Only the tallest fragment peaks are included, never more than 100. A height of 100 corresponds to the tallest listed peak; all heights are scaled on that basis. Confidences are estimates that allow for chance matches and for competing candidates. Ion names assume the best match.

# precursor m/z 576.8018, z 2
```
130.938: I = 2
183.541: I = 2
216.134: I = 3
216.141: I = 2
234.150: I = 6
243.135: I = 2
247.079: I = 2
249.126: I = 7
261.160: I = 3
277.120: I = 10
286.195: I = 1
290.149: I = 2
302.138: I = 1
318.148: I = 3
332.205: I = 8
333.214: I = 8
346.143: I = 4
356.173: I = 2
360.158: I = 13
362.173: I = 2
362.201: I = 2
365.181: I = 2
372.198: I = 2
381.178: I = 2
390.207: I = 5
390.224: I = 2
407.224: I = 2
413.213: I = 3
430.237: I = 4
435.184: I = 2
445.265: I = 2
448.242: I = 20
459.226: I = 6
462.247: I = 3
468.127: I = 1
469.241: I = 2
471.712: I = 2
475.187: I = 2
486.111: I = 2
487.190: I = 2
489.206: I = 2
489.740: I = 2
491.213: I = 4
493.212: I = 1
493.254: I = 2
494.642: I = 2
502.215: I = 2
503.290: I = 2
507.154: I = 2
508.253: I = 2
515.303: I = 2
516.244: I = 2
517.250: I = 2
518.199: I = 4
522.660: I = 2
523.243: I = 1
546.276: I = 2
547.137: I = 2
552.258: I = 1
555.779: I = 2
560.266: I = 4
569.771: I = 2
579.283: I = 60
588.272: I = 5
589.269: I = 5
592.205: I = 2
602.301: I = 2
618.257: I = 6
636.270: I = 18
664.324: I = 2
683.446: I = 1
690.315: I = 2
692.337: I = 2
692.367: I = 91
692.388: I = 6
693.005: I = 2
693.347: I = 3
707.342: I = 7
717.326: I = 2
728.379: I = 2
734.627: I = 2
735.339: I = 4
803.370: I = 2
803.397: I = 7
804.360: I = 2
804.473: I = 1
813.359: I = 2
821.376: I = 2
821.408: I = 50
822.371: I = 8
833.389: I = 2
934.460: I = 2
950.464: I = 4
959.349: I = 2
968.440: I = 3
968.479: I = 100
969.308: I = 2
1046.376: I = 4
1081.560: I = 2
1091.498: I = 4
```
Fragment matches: y_8 (968.479); y_6 (692.367); y_5 (579.283); y_7 (821.408); y_4 (448.242); int IMD (360.158); int FE (277.120); y_3 (333.214); y_7-H2O (803.397); int FE-CO (249.126); int IMDV (459.226); int MDV (346.143); y_8-H2O (950.464); y_2-H2O (216.134); int IF (261.160); int EIMD (489.206); int IFEI (503.290); y_9 (1081.560); int EI (243.135); y_5 2+ (290.149); int DVS (302.138)
Proposed peptides:
#1 AIFEIMDVSK - 99%
Mods: none | Calculated monoisotopic mass: 1151.5896 Da | Error: -0.5 ppm | Explained intensity: 65% | Precursor neutral mass: 1151.589 Da

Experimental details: Enzyme: trypsin. MS/MS acquired on timsTOF Pro.